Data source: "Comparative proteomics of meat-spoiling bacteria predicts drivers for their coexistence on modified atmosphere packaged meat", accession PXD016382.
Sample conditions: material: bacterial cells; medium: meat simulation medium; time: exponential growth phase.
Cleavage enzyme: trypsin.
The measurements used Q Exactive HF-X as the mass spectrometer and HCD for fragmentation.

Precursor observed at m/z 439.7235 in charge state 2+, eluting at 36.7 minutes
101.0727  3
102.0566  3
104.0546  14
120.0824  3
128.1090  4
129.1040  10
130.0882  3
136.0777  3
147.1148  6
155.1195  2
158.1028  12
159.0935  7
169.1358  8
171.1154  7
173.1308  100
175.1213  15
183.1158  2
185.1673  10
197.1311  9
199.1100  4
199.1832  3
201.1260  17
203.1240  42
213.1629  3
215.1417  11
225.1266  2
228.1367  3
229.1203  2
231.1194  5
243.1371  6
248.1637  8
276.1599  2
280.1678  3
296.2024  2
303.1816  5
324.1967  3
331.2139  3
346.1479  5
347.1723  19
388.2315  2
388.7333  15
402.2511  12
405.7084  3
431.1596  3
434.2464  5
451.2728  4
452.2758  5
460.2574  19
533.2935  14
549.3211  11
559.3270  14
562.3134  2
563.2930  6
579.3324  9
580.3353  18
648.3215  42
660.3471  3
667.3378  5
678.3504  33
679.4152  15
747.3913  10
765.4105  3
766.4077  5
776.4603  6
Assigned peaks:
y1: 175.1213
y3: 331.2139
y4: 402.2511
y5: 533.2935
y6: 648.3215
y7: 747.3913
b2: 231.1194
b3: 346.1479
a2: 203.1240
int AGV: 228.1367
M immonium: 104.0546
Putative peptide: MVDMAGVR
Certainty: 0.90
Close rivals: nothing close
Chemical formula: C35H63N11O11S2
Calculated mass: 877.4150 Da
Precursor error: +19.8 ppm
Bonds covered: 6 of 7
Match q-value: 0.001
Source protein: Permease (CKN69_05715, A0A7Z8CZN9)
Measured neutral mass: 877.432 Da